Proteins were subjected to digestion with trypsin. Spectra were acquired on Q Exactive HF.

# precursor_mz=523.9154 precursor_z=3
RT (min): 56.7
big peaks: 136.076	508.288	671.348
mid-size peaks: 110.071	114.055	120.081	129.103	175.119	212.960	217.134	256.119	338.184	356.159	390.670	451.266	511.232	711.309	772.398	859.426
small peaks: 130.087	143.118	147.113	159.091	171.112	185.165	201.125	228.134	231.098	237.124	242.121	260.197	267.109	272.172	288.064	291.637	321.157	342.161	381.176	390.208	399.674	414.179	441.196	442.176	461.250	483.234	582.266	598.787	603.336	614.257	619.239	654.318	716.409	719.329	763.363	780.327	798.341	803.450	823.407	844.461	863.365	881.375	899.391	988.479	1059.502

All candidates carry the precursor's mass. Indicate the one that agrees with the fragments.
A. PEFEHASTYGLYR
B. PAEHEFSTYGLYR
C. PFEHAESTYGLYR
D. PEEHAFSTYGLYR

Answer: C
Matched b and y ions stand at 13 for A, 12 for B, 19 for C and 12 for D.

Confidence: 99%
Explained peaks:
Imm-H: 110.071
Imm-F: 120.081
Imm-Y: 136.076
int. GL-CO: 143.118
int. GL: 171.112
y1: 175.119
a2: 217.134
b4++: 256.119
int. EH: 267.109
b5++: 291.637
y2-NH3: 321.157
y2: 338.184
b6++: 356.159
b7-H2O++: 390.670
b7++: 399.674
int. FEH: 414.179
b8-H2O++: 441.196
y3: 451.266
a4: 483.234
y4: 508.288
b4: 511.232
b5: 582.266
y10++: 598.787
y5-NH3: 654.318
y5: 671.348
b6: 711.309
y6: 772.398
b7-H2O: 780.327
b7: 798.341
y7: 859.426
b8-H2O: 881.375
b8: 899.391
y8: 988.479
y9: 1059.502